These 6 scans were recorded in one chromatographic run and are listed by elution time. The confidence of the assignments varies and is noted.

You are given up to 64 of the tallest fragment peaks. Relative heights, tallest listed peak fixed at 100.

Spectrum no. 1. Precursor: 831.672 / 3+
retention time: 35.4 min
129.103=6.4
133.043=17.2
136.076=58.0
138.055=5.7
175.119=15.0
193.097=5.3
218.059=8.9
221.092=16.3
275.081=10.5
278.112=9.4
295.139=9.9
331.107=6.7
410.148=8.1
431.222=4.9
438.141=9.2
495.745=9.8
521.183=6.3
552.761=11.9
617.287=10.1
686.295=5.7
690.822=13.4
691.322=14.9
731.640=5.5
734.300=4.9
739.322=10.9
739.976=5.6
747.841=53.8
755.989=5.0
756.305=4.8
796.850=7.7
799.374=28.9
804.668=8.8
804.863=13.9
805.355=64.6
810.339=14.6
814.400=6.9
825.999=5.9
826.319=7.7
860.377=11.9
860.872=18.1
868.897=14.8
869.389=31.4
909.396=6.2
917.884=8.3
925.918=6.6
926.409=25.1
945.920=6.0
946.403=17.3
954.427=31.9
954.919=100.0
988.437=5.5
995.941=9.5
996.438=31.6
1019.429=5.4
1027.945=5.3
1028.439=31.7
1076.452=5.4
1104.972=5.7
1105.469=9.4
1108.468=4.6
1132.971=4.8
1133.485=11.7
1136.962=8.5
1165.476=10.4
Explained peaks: y1 +R 175.119; y6^2+ 431.222; y7^2+ +E 495.745; y8^2+ +N 552.761; y9^2+ +E 617.287; y10^2+ +F 690.822; y11^2+ +N 747.841; y12^2+ +N(+0.98) 805.355; y13^2+ +Q 869.389; y14^2+ +N 926.409; y15^2+ +G 954.919; y16^2+ +M(+15.99) 1028.439; y17^2+ +C(+57.02) 1108.468; y18^2+ +G 1136.962; y19^2+ +G 1165.476; b2 +YG 221.092; b3 +G 278.112; b4 +C(+57.02) 438.141; y11-NH3^2+ 739.322; y12-NH3^2+ 796.850; y13-H2O^2+ 860.377; y13-NH3^2+ 860.872; y14-NH3^2+ 917.884; y15-H2O^2+ 945.920; y15-NH3^2+ 946.403; y16-CH4SO^2+ 996.438; y16-H2O^2+ 1019.429; y17-CH4SO^2+ 1076.452; b5-CH4SO 521.183; a2 193.097; a4 410.148; precursor-CH4SO^3+ 810.339; precursor-NH3^3+ 825.999; internal GC(+57.02) 218.059; internal GGC(+57.02) 275.081; imm(C(cam)) 133.043; imm(Y) 136.076; y10^2+ isotope 691.322
Candidates:
1) YGGC(+57.02)M(+15.99)GNQN(+0.98)NFENEREC(+57.02)LQR (0.50)
2) YGGC(+57.02)M(+15.99)GN(+0.98)QNNFENEREC(+57.02)LQR (0.25)
3) YGGC(+57.02)M(+15.99)GNQ(+0.98)NNFENEREC(+57.02)LQR (0.15)
4) YGGC(+57.02)M(+15.99)GNQNN(+0.98)FENEREC(+57.02)LQR (0.10)
The fragments leave the site open.
Species: Dicentrarchus labrax

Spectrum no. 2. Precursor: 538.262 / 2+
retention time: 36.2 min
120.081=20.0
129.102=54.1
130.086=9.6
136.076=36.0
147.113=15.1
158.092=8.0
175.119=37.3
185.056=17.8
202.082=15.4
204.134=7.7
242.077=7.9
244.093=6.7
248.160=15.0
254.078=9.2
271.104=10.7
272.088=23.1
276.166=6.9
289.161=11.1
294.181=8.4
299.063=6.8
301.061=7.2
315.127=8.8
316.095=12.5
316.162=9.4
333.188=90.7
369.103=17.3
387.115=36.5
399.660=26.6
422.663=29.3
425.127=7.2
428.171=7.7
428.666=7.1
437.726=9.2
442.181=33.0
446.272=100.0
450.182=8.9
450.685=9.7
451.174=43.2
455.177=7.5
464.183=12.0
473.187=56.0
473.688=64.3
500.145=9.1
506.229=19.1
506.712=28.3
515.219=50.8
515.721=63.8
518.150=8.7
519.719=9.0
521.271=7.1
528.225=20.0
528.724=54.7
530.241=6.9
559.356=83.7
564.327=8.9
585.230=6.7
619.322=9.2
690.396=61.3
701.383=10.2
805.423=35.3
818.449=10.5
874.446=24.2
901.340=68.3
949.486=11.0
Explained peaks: y1 +R 175.119; y2 +T 276.166; y3 +G 333.188; y4 +I 446.272; y5 +L 559.356; y6 +M 690.396; y7 +D 805.423; y8 +S(-18.01) 874.446; y8^2+ 437.726; b2 +SN 202.082; b3 +S(-18.01) 271.104; y1-NH3 158.092; y3-NH3 316.162; b2-NH3 185.056; b3-NH3 254.078; b4-NH3 369.103; b5-NH3 500.145; internal S(-18.01)DM 316.095
Candidates:
1) SNS(-18.01)DMLIGTR (0.85)
Mods: dehydration on S3
Cleavages seen: 8 of 9
Species: Dicentrarchus labrax

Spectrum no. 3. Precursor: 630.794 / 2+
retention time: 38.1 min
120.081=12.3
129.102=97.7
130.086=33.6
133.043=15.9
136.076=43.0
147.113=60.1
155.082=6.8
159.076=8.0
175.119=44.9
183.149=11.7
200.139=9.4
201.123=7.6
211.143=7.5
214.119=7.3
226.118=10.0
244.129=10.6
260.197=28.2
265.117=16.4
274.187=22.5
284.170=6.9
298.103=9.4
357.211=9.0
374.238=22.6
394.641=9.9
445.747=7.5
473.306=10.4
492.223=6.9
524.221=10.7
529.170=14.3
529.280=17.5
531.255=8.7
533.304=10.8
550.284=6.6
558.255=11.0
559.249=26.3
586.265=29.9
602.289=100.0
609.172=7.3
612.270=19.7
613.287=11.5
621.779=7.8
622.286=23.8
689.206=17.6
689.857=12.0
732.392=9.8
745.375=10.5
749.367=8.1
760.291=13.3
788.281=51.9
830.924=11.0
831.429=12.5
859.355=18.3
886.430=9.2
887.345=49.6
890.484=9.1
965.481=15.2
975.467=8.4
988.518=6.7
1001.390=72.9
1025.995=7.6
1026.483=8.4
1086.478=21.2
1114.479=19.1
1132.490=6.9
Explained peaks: y1 +K 147.113; y2 +L 260.197; y3 +N 374.238; y4 +V 473.306; b6 689.206; b7 +V 788.281; b7^2+ 394.641; b8 +V 887.345; b9 +N 1001.390; b10 +L 1114.479; y1-H2O 129.102; y1-NH3 130.086; y3-NH3 357.211; y8-H2O 886.430; y10-H2O^2+ 550.284; a8 859.355; a10 1086.478; precursor-H2O^2+ 621.779; precursor-NH3^2+ 622.286; imm(C(cam)) 133.043
Candidates:
1) C(+39.99)GRGDC(+57.02)VVNLK (0.70)

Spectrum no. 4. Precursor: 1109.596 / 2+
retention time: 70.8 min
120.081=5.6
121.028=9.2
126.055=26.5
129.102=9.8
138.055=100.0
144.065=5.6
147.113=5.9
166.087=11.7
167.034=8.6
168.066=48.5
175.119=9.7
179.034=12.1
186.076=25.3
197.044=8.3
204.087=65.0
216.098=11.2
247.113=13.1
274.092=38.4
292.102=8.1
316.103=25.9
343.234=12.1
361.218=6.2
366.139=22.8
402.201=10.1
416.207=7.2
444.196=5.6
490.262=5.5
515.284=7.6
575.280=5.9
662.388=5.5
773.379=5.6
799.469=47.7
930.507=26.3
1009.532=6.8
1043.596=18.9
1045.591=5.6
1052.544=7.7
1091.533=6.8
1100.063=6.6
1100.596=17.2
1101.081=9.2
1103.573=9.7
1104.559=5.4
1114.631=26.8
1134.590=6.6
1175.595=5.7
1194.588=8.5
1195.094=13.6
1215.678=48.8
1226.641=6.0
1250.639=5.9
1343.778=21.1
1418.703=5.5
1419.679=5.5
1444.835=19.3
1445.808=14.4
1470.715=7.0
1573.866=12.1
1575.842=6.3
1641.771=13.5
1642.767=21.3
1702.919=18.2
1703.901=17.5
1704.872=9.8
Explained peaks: y1 +R 175.119; y3 +SV 361.218; y4 +E 490.262; y7 +PIV 799.469; y8 +M 930.507; y9 +L 1043.596; y10 +A 1114.631; y11 +T 1215.678; y12 +K 1343.778; y13 +T 1444.835; y14 +E 1573.866; y15 +E 1702.919; y19^2+ 1052.544; b4 416.207; b5 +V 515.284; b7 +EE 773.379; b10 +TKT 1103.573; b13 +ALM 1418.703; precursor-NH3^2+ 1100.596; internal STNV 402.201
Candidates:
1) ISTNVEETKTALMPIVESVR via the M+1 peak (0.99)
Mods: none
Cleavages seen: 14 of 19
Species: Dicentrarchus labrax

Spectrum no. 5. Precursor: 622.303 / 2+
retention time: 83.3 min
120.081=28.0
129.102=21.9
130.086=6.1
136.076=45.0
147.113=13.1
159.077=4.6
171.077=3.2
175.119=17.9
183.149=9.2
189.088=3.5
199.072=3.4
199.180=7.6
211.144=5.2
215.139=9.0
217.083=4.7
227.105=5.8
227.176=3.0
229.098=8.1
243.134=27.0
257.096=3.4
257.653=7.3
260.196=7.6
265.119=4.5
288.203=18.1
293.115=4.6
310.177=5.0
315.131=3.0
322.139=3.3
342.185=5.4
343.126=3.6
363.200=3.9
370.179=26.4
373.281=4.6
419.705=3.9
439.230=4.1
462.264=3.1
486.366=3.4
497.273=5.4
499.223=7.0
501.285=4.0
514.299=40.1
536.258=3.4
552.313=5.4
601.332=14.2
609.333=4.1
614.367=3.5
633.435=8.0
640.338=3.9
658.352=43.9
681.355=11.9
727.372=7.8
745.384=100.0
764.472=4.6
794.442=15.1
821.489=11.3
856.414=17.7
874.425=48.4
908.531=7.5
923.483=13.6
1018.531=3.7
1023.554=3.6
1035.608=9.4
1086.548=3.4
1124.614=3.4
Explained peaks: y1 +R 175.119; y2 +L 288.203; y4 +PE 514.299; y5 +S 601.332; y6 +G 658.352; y7 +S 745.384; y8 +E 874.425; b2 +C(+39.99)L 257.096; b3 +L 370.179; b4 +E 499.223; y4-NH3 497.273; y6-H2O 640.338; y7-H2O 727.372; y8-H2O 856.414; a2 229.098; a3 342.185; internal ES-CO 189.088; internal ES-H2O 199.072; internal LL-CO 199.180; internal LE-CO 215.139; internal ES 217.083; internal PE 227.105; internal LL 227.176; internal LE 243.134
Candidates:
1) C(+39.99)LLESGSPELR (0.75)

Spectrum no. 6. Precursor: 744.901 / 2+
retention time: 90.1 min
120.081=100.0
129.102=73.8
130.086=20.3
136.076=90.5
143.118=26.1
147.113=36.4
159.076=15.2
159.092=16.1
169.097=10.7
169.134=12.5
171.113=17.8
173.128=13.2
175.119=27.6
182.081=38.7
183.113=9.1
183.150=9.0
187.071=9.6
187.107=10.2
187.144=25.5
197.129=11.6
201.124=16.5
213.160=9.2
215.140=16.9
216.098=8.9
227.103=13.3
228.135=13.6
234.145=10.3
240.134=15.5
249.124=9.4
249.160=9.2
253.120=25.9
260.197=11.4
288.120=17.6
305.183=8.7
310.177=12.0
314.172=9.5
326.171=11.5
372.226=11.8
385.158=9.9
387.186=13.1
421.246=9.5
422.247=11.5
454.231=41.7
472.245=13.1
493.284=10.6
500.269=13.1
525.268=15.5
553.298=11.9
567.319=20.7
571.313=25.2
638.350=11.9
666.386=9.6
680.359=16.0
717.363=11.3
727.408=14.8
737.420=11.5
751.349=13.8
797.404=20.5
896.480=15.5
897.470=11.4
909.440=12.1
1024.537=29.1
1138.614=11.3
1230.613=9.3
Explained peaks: y1 +Y 182.081; y2 +A 253.120; b2 +VS 187.107; b4 +AE 387.186; b5 +I 500.269; b6 +A 571.313; b8 +PE 797.404; b9 +V 896.480; b10 +Q 1024.537; b2-H2O 169.097; b3-H2O 240.134; b6-H2O 553.298; internal SAE 288.120; internal AEI 314.172; internal PEV 326.171; internal PEVQ 454.231; internal PEVQIV 666.386; imm(Y) 136.076
Candidates:
1) VSAEIAPEVQIVAY (0.99)
Mods: none
Cleavages seen: 9 of 13
Peptide ends: one end was not made by the enzyme

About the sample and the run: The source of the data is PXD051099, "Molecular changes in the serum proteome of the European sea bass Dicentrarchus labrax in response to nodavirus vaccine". Sample organism: Dicentrarchus labrax. The study characterises the serum proteome of European sea bass by shotgun proteomics and compares serum from fish vaccinated against red-spotted grouper nervous necrosis nodavirus (RGNNV) with serum from unvaccinated fish. Digested with trypsin. Recorded on Orbitrap Exploris 480.